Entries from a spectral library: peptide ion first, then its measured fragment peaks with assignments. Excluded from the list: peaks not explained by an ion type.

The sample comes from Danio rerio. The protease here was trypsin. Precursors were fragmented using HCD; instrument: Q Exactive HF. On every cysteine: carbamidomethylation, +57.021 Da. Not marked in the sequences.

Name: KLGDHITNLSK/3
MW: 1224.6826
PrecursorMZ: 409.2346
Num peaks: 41
110.072 59 imm H
129.103 100 y1-H2O+
130.087 39 y1-NH3+
147.113 46 y1+
199.108 6 b4-NH3++
200.140 9 internal NL-CO
201.124 7 internal LS
216.098 18 internal TN
216.134 15 y2-H2O+
225.161 5 b2-NH3+
228.135 6 internal NL
234.145 43 y2+
251.151 5 internal HI
267.639 11 b5-NH3++
276.150 12 b5++
310.115 18 internal GDH
329.182 9 internal ITN
347.229 14 y3+
374.705 6 b7-NH3++
397.210 10 b4-NH3+
403.560 27 parent-NH3+++
406.735 16 y7++
414.233 7 b4+
423.201 16 internal LGDH
431.234 6 b8-H2O++
431.727 14 b8-NH3++
440.240 12 b8++
461.272 13 y4+
464.249 6 y8++
483.753 8 y9-H2O++
492.759 32 y9++
533.281 8 b5-H2O+
534.268 30 b5-NH3+
540.297 13 b10++
544.312 6 y5-H2O+
549.303 48 y10++
551.295 45 b5+
562.320 77 y5+
675.404 24 y6+
862.447 9 b8-NH3+
879.470 7 b8+
Confidence in the match: very strong, 99%

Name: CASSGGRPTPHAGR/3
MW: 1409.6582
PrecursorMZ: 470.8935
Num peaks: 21
110.072 5 imm H
112.087 3 imm R-NH3
133.044 18 a1+
158.093 5 y1-NH3+
175.119 15 y1+
204.081 47 a2+
232.075 15 b2+
303.179 4 y3+
319.108 8 b3+
464.892 8 parent-H2O+++
465.222 12 parent-NH3+++
503.273 16 y10++
537.288 6 y5+
538.277 5 y11-NH3++
546.788 29 y11++
581.301 7 y12-H2O++
581.794 8 y12-NH3++
590.304 100 y12++
616.819 3 y13-H2O++
625.823 26 y13++
735.397 10 y7+
Confidence in the match: very strong, 99%